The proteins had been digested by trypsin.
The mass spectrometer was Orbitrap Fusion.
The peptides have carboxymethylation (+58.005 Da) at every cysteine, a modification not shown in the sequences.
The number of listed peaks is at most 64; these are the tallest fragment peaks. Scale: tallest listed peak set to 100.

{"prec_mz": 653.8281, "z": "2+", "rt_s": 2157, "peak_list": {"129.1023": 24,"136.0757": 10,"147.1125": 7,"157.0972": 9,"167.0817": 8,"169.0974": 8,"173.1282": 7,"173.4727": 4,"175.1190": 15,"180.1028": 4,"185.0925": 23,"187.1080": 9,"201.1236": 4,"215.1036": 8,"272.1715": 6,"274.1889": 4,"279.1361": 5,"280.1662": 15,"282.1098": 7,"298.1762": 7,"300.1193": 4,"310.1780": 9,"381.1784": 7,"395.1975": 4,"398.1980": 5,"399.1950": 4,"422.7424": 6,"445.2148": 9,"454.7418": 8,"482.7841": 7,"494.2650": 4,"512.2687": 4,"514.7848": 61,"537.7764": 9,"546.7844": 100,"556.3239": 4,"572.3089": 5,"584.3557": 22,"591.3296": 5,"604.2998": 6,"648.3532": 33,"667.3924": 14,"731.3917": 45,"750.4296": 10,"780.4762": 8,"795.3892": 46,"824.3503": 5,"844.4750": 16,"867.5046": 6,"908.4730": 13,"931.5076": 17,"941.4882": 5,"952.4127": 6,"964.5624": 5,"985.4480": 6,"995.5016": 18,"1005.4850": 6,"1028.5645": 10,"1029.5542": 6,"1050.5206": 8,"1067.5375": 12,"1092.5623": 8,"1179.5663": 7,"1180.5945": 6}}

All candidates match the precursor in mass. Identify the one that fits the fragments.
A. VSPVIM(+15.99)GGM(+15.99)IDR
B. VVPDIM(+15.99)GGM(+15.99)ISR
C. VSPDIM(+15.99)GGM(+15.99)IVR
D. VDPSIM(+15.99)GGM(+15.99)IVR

Selected: D, VDPSIM(+15.99)GGM(+15.99)IVR. How many b and y ions match? 3 for A, 2 for B, 12 for C and 15 for D.

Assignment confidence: firm
Assignments:
mz,ion
175.1190,y1
274.1889,y2
591.3296,y5
648.3532,y6
795.3892,y7
398.1980,y7++
908.4730,y8
454.7418,y8++
995.5016,y9
1092.5623,y10
546.7844,y10++
604.2998,y11++
215.1036,b2
399.1950,b4
512.2687,b5
584.3557,y6-CH4SO
731.3917,y7-CH4SO
844.4750,y8-CH4SO
422.7424,y8-CH4SO++
931.5076,y9-CH4SO
1028.5645,y10-CH4SO
514.7848,y10-CH4SO++
537.7764,y10-H2O++
381.1784,b4-H2O
494.2650,b5-H2O
187.1080,a2
280.1662,internal-PSI-H2O
282.1098,internal-DPS-H2O
298.1762,internal-PSI
300.1193,internal-DPS
445.2148,internal-PSIM(+15.99)